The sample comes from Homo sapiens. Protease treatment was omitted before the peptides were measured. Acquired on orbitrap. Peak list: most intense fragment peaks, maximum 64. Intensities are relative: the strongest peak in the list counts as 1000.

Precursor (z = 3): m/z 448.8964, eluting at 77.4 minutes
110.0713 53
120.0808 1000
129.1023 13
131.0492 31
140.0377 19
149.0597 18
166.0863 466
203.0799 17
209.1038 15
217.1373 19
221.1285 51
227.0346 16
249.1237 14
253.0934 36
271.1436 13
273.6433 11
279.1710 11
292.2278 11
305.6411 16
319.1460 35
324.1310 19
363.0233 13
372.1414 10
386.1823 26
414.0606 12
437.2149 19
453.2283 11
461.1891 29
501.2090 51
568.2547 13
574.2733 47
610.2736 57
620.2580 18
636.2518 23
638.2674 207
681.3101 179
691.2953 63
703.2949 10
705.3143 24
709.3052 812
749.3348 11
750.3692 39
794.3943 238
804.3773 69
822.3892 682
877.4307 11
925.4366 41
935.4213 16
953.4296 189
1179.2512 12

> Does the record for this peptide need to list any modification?
No modifications to list.

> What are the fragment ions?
{"110.0713": "immonium H", "120.0808": "immonium F", "166.0863": "y1", "209.1038": "int HA", "221.1285": "a2", "249.1237": "b2", "253.0934": "int HD", "279.1710": "y2", "324.1310": "int DHA", "386.1823": "b3", "437.2149": "int DHAL", "453.2283": "int HALM", "461.1891": "int HDHA", "501.2090": "b4", "610.2736": "a5", "620.2580": "b5-H2O", "638.2674": "b5", "681.3101": "a6", "691.2953": "b6-H2O", "709.3052": "b6", "794.3943": "a7", "804.3773": "b7-H2O", "822.3892": "b7", "925.4366": "a8", "935.4213": "b8-H2O", "953.4296": "b8"}

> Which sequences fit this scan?
TFHDHALMIIF, high

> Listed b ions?
b2, b3, b4, b5, b6, b7 and b8.

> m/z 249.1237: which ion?
Ion b2 is the peak at m/z 249.1237: the first 2 residues (TF), charge 1+.

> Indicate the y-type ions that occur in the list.
y1 and y2.

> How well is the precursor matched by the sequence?
The theoretical m/z is 448.8972, which gives an error of -1.7 ppm.